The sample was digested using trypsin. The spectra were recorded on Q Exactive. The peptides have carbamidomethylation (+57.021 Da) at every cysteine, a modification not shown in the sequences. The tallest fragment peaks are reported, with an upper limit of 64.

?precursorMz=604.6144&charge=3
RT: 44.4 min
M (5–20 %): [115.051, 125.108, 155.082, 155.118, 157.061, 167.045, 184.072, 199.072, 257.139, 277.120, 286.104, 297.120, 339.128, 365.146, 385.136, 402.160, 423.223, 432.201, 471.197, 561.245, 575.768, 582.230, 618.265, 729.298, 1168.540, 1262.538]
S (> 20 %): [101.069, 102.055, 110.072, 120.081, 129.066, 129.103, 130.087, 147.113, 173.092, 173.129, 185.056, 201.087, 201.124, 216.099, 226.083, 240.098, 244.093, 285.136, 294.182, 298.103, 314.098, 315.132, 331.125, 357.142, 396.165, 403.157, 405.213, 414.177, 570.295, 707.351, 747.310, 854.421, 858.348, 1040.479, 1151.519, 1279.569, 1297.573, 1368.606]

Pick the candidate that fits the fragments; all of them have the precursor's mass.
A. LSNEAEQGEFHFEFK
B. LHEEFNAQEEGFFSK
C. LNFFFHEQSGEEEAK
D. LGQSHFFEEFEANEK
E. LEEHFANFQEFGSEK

Answer: A
Matching b and y ions: 11 for A, 1 for B, 2 for C, 1 for D and 1 for E.

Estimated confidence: 0.99
Identified fragments: y1 147.11, y2 294.18, y3 423.22, y4 570.30, y5 707.35, y6 854.42, y8 1040.48, y9 1168.54, y10 1297.57, y11 1368.61, b2 201.12, y1-H2O 129.10, y1-NH3 130.09, y3-H2O 405.21, y9-NH3 1151.52, y9-H2O++ 575.77, y10-H2O 1279.57, a2 173.13, int(EA-CO) 173.09, int(EA) 201.09, int(NE-CO) 216.10, int(NE-H2O) 226.08, int(NE) 244.09, int(FH-CO) 257.14, int(EF) 277.12, int(FH) 285.14, int(NEA-H2O) 297.12, int(NEA) 315.13, int(SNE) 331.13, int(EFH-H2O) 396.17, int(SNEA) 402.16, int(EFH) 414.18, int(FHF) 432.20, int(GEFH) 471.20, int(EFHF) 561.25, imm Q 101.07, imm E 102.06, imm H 110.07, imm F 120.08